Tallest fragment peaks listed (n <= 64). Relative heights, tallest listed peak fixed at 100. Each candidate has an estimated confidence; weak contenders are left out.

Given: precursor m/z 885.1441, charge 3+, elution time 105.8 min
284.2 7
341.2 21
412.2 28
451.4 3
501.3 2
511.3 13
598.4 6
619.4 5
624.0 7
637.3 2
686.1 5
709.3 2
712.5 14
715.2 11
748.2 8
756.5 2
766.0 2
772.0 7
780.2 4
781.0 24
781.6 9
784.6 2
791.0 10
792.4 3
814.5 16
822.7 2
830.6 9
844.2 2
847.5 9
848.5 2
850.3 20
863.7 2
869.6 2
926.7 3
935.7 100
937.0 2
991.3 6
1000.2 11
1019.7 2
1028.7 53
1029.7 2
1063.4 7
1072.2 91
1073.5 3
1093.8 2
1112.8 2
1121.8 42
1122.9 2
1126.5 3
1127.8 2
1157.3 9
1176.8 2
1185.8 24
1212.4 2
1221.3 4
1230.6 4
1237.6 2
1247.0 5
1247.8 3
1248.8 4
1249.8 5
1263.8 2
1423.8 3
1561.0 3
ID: [+42.0106]-AVAGAVSGEPLVHWC[+57.0215]TQQLRK[+304.2071] (0.99)
PTMs: acetylation on the N-terminus, carbamidomethylation on C15 and a TMTpro tag on K21 | Theoretical neutral mass: 2652.4131 Da | Precursor error: -1.0 ppm | Share of listed intensity explained: 81% | Cleavages seen: 13 of 20 | Protein's organism: Homo sapiens | Neutral mass: 2652.410 Da
Interpreted peaks:
b3 284.2
b4 341.2
b5 412.2
y1 451.4
b6 511.3
b7 598.4
y7 2+ 619.4
b8-H2O 637.3
y8 2+ 712.5
y15 3+ 715.2
y16 3+ 748.2
y9 2+ 781.0
y18 3+ 791.0
y19 3+ 814.5
y20 3+ 847.5
y12-H2O 2+ 926.7
y12 2+ 935.7
y13-H2O 2+ 991.3
y13 2+ 1000.2
y14-H2O 2+ 1019.7
y14 2+ 1028.7
y15 2+ 1072.2
y16-H2O 2+ 1112.8
y16 2+ 1121.8
y17 2+ 1157.3
y18 2+ 1185.8
y19 2+ 1221.3
b13 1230.6
y7 1237.6
y8 1423.8
y9 1561.0

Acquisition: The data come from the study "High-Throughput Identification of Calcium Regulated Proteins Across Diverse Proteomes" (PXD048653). Organism: Homo sapiens. The sample: strain: HEK293T; material: cell lysate, soluble fraction after heating; treatment: thermal gradient 42-62 °C (PISA); fraction: 3. Enzyme: trypsin. These are CID spectra acquired on Orbitrap Eclipse. Fragment masses are of low resolution, good to about 0.5 m/z.